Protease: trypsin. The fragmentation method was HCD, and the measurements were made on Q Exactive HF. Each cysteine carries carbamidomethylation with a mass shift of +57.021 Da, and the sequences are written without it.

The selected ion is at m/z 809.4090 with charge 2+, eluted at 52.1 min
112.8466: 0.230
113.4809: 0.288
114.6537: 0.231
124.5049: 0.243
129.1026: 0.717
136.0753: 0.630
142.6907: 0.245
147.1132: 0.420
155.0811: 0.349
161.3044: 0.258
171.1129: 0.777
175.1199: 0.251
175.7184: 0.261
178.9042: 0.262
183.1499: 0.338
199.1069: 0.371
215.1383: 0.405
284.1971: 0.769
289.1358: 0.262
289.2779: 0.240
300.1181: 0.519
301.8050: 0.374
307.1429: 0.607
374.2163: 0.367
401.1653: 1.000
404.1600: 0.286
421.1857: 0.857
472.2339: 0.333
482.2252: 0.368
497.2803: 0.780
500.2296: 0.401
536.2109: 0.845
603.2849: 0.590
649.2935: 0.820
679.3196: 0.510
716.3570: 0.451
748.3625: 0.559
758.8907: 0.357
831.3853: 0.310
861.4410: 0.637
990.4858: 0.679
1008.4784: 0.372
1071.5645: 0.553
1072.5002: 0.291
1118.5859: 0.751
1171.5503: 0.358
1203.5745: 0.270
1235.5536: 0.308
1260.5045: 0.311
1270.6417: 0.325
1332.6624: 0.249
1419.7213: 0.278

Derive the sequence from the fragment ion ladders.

The neutral mass is 1616.803 Da for the 2+ precursor at m/z 809.4090.

y fragments, read from the C-terminus, starting with one water and one proton (19.018):
y1 147.1132: +128.0954 = K
y2 307.1429: +160.0297 = C(+57.02)
y3 421.1857: +114.0428 = N
y4 536.2109: +115.0252 = D
y5 649.2935: +113.0826 = L/I
y6 748.3625: +99.0690 = V
y7 861.4410: +113.0785 = L/I
y8 990.4858: +129.0448 = E
y9 1118.5859: +128.1001 = K
y11 1332.6624: +214.0765 = a mass that would fit D + V
The gap from the last y ion to the whole peptide (MH+) is 285.15, which corresponds to a mass that would fit E + R, or V + W

b series from the N-terminal end, starting value H+ (1.007):
b2 199.1069: +198.0996 = a mass that would fit P + T
b4 401.1653: +202.0584 = a mass that would fit A + M, or D + S
b5 500.2296: +99.0643 = V

Given the precursor mass, the b ion at 199.1069 and the y ion at 1332.6624 break bonds that are 87.05 apart: S
Given the precursor mass, the b ion at 401.1653 and the y ion at 1332.6624 break bonds that are 115.01 apart: D

These singly charged ions give only part of the sequence: [198.0996]SDVKELVLDNCK. Read L as L or I.

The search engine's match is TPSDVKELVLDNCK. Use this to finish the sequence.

TP accounts for the 198.0996 gap (calc. 198.100).
Calculated mass 1616.808 Da; observed 1616.803 Da.

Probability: 99%
Annotated peaks: [(129.1026, "y1-H2O"), (147.1132, "y1"), (171.1129, "a2"), (199.1069, "b2"), (300.1181, "int PSD"), (307.1429, "y2"), (401.1653, "b4"), (404.1600, "y3-NH3"), (421.1857, "y3"), (482.2252, "b5-H2O"), (500.2296, "b5"), (536.2109, "y4"), (649.2935, "y5"), (748.3625, "y6"), (758.8907, "y13++"), (861.4410, "y7"), (990.4858, "y8"), (1118.5859, "y9"), (1332.6624, "y11"), (1419.7213, "y12")]